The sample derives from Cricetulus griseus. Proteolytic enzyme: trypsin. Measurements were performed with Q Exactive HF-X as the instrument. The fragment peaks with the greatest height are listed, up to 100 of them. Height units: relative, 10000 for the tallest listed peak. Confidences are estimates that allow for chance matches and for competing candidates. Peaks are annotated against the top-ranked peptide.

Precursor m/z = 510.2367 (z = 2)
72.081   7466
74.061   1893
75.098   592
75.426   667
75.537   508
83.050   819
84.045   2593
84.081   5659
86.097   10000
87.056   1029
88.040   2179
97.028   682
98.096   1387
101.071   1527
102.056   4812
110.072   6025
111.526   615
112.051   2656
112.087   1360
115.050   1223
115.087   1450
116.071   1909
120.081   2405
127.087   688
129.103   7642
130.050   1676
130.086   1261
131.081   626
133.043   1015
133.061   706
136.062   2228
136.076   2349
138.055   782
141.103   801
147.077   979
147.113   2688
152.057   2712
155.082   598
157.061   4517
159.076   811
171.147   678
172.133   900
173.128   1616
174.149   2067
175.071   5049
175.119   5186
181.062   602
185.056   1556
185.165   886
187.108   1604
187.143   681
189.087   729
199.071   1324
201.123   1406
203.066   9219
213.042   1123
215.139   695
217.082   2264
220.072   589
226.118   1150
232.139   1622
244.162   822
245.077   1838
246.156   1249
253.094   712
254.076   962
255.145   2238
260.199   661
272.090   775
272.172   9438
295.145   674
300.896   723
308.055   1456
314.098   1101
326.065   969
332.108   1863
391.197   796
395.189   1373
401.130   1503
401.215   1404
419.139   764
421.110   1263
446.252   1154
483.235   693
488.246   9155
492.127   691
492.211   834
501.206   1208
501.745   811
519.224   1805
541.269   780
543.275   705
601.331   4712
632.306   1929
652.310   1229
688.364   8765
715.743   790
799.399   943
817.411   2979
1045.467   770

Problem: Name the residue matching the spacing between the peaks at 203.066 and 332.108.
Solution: The gap amounts to 129.042; the matching residue is glutamate (E) at residue mass 129.043.

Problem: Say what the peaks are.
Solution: 86.097 is imm. L/I | 272.172 is y2 | 203.066 is b2 | 488.246 is y4 | 688.364 is y6 | 175.119 is y1 | 175.071 is a2 | 102.056 is imm. E | 601.331 is y5 | 817.411 is y7 | 84.045 is imm. E-H2O | 255.145 is y2-NH3 | 332.108 is b3 | 185.056 is b2-H2O | 401.130 is b4-H2O | 401.215 is y3 | 112.087 is imm. R-NH3 | 314.098 is b3-H2O | 799.399 is y7-H2O | 419.139 is b4

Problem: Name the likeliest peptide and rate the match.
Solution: SN[Deamidated]ESLSEPR, probability 98%

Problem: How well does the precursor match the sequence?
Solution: The m/z calculates to 510.2356, so the error is +2.1 ppm.

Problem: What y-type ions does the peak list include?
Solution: y1, y2, y3, y4, y5, y6 and y7.

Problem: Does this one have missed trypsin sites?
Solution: No site was missed.